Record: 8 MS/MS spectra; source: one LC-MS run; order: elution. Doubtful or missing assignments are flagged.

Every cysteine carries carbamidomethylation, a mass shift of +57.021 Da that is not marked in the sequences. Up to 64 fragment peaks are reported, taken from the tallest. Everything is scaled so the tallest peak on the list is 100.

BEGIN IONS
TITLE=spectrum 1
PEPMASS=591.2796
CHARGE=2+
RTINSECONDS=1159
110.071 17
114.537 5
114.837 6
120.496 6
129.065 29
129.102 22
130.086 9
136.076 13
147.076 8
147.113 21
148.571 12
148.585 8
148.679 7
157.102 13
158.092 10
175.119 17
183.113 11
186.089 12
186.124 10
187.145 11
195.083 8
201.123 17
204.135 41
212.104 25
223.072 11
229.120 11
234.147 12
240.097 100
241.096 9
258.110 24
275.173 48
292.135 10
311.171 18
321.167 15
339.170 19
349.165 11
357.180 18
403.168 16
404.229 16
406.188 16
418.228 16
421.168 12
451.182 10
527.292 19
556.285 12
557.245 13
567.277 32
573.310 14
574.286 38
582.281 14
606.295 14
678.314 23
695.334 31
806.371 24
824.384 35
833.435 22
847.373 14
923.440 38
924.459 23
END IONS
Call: EQVEQYEAGK picked at isotope +1 (0.99)
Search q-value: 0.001
Peak labels: 240.097 (b2-H2O); 275.173 (y3); 204.135 (y2); 923.440 (y8); 824.384 (y7); 567.277 (y5); 695.334 (y6); 129.065 (int(AG)); 258.110 (b2); 806.371 (y7-H2O); 678.314 (y6-NH3); 129.102 (y1-H2O); 147.113 (y1); 339.170 (b3-H2O); 357.180 (b3); 201.123 (int(VE-CO)); 136.076 (imm(Y)); 229.120 (int(VE)); 186.124 (y2-H2O); 130.086 (y1-NH3)

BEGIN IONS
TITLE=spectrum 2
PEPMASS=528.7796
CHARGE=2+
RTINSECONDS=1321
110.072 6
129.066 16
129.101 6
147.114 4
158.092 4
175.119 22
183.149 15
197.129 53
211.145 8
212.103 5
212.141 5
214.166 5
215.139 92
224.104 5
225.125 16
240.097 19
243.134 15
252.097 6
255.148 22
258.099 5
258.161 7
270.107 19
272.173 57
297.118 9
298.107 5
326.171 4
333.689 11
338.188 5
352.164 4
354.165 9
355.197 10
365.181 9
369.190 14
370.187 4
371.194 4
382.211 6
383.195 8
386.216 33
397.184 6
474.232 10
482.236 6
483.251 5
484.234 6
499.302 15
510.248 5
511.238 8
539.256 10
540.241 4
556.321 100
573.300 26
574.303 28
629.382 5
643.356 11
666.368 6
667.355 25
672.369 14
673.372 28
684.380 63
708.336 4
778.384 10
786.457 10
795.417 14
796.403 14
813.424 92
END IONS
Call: EIEQGLNPR picked at isotope +1 (0.99)
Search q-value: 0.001
Peak labels: 556.321 (y5); 215.139 (a2); 813.424 (y7); 684.380 (y6); 272.173 (y2); 386.216 (y3); 667.355 (y6-NH3); 175.119 (y1); 255.148 (y2-NH3); 225.125 (b2-H2O); 499.302 (y4); 243.134 (b2); 795.417 (y7-H2O); 369.190 (y3-NH3); 796.403 (y7-NH3); 354.165 (b3-H2O); 382.211 (int(GLNP)); 212.103 (int(NP)); 158.092 (y1-NH3); 371.194 (int(IEQ))

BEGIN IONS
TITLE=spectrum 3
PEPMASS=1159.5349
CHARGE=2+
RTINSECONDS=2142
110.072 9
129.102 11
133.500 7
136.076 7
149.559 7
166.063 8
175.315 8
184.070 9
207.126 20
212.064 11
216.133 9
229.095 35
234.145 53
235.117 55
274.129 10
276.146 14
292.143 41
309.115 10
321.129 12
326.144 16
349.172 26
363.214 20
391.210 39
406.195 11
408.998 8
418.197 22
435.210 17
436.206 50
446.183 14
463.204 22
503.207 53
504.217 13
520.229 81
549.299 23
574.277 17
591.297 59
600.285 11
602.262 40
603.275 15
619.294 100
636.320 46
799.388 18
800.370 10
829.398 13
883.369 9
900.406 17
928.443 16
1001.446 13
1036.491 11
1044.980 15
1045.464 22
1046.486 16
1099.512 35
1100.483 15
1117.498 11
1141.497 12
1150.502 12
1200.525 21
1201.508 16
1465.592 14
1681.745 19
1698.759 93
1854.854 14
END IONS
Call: NNPHGVPLCQTGNEYSISDSK picked at isotope +1 (0.99)
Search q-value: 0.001
Peak labels: 619.294 (b6); 1698.759 (y15); 520.229 (b5); 591.297 (a6); 235.117 (int(PH)); 503.207 (b5-NH3); 234.145 (y2); 436.206 (y4); 636.320 (y6); 602.262 (b6-NH3); 391.210 (int(PHGV)); 1099.512 (b10-H2O); 229.095 (b2); 349.172 (y3); 549.299 (y5); 463.204 (b4); 418.197 (y4-H2O); 1200.525 (y11); 207.126 (int(PH-CO)); 1681.745 (b15); 799.388 (y7); 435.210 (a4); 928.443 (y8); 326.144 (b3); 1044.980 (y19^2); 1100.483 (b10-NH3); 446.183 (b4-NH3); 1854.854 (y17); 1150.502 (precursor-NH3^2); 129.102 (y1-H2O); 1036.491 (y19-NH3^2); 212.064 (b2-NH3); 600.285 (int(PLCQT)); 309.115 (b3-NH3); 110.072 (imm(H)); 216.133 (y2-H2O); 136.076 (imm(Y))

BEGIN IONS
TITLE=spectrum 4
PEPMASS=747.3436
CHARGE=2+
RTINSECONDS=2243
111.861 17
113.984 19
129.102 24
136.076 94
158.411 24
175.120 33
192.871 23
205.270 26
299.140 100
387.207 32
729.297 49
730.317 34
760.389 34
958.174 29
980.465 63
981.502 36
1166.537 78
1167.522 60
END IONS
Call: YYGEGYQDIQTR picked at isotope +1 (0.85); or something unlisted (0.15)
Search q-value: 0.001
Peak labels: 299.140 (a2); 136.076 (imm(Y)); 1166.537 (y10); 980.465 (y8); 760.389 (y6); 175.120 (y1)

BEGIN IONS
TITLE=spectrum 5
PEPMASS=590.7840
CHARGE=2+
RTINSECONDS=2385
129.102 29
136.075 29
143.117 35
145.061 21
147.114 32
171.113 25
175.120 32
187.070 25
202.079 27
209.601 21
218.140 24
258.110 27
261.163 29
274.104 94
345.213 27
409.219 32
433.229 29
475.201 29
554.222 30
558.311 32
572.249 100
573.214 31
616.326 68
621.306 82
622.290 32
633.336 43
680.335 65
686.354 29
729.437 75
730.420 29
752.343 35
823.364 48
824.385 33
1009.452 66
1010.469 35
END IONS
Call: VAGEAMPDFSR picked at isotope +1 (0.90)
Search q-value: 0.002
Peak labels: 621.306 (y5); 1009.452 (y9); 823.364 (y7); 752.343 (y6); 143.117 (a2); 175.120 (y1); 409.219 (y3); 258.110 (int(AGE)); 171.113 (b2)

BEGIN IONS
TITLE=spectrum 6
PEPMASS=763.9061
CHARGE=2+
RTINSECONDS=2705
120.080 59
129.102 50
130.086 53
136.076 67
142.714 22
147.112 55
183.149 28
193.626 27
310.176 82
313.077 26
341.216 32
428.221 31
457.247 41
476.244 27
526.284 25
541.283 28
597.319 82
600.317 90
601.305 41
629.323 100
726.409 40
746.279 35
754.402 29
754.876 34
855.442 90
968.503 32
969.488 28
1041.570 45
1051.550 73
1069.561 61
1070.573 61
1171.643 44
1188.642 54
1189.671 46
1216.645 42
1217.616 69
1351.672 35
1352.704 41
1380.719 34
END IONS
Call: RENLSPGTLTFYK picked at isotope +1 (0.99)
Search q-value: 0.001
Peak labels: 855.442 (b8); 600.317 (b5); 310.176 (y2); 1051.550 (b10-H2O); 136.076 (imm(Y)); 1070.573 (b10 isotope); 1069.561 (b10); 120.080 (imm(F)); 147.112 (y1); 1188.642 (a11); 130.086 (y1-NH3); 129.102 (y1-H2O); 1041.570 (a10); 1216.645 (b11); 457.247 (y3); 1351.672 (y12-H2O); 968.503 (b9); 428.221 (b8^2); 754.402 (precursor-H2O^2); 476.244 (b9-NH3^2); 526.284 (b10-H2O^2)

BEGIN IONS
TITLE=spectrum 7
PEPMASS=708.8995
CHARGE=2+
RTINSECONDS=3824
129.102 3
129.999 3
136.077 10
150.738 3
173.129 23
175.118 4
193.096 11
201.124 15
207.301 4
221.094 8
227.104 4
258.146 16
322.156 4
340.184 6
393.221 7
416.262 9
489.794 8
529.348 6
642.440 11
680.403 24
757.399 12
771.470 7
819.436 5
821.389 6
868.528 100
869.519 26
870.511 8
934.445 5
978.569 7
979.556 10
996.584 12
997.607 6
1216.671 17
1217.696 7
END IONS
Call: SIGYQPEIILAGR (0.99)
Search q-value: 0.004
Peak labels: 868.528 (y8); 173.129 (a2); 1216.671 (y11); 258.146 (b3); 201.124 (b2); 996.584 (y9); 193.096 (int(GY-CO)); 642.440 (y6); 979.556 (y9-NH3); 136.077 (imm(Y)); 416.262 (y4); 489.794 (y9-H2O^2); 221.094 (int(GY)); 978.569 (y9-H2O); 771.470 (y7); 529.348 (y5); 227.104 (int(PE)); 175.118 (y1)

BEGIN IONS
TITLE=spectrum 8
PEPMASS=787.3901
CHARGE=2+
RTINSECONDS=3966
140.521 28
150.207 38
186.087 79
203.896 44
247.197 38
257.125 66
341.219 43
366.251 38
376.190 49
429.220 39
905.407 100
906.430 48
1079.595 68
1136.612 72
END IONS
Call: NAALNAIADDLDSNR picked at isotope +1 (0.55); or something unlisted (0.45)
Peak labels: 905.407 (y8); 186.087 (b2); 257.125 (b3); 376.190 (y3)

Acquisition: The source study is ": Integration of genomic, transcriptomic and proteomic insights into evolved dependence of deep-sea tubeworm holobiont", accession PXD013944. Experimental condition: organism: Paraescarpia echinospica with endosymbiont; material: trophosome; setting: deep-sea cold seep. Digestion was done with trypsin. What were the spectra measured on? LTQ Orbitrap.